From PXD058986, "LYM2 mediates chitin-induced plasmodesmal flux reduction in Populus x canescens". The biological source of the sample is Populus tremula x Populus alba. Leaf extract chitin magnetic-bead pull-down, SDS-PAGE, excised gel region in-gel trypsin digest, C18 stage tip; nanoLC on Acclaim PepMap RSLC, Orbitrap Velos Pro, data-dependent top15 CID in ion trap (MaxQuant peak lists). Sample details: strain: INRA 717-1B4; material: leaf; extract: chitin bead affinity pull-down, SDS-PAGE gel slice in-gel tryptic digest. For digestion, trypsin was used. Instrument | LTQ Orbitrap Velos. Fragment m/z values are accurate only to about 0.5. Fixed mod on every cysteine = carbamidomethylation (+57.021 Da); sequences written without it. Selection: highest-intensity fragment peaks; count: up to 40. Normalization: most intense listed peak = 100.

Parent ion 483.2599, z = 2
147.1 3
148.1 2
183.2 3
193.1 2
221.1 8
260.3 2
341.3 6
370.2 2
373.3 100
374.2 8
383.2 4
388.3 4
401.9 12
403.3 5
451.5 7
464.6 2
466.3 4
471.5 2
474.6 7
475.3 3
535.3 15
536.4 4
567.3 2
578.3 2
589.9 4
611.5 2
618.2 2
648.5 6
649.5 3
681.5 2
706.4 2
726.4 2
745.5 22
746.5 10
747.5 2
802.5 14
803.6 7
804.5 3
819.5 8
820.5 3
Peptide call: YGPIM(+15.99)QIK (50%); else YGPIM(+15.99)QLK (50%)
The sequence fits with Ile and with Leu.
Observed mass: 964.505 Da
Peaks accounted for for the first candidate: 373.3 -> y6^2 | 745.5 -> y6 | 535.3 -> y4 | 802.5 -> y7 | 401.9 -> y7^2 | 746.5 -> y6 13C | 221.1 -> b2 | 819.5 -> b7 | 803.6 -> y7 13C | 648.5 -> y5 | 403.3 -> a4 | 536.4 -> y4 13C | 388.3 -> y3 | 820.5 -> b7 13C | 147.1 -> y1 | 649.5 -> y5 13C | 193.1 -> a2 | 260.3 -> y2 | 370.2 -> y3-H2O | 578.3 -> b5 | 706.4 -> b6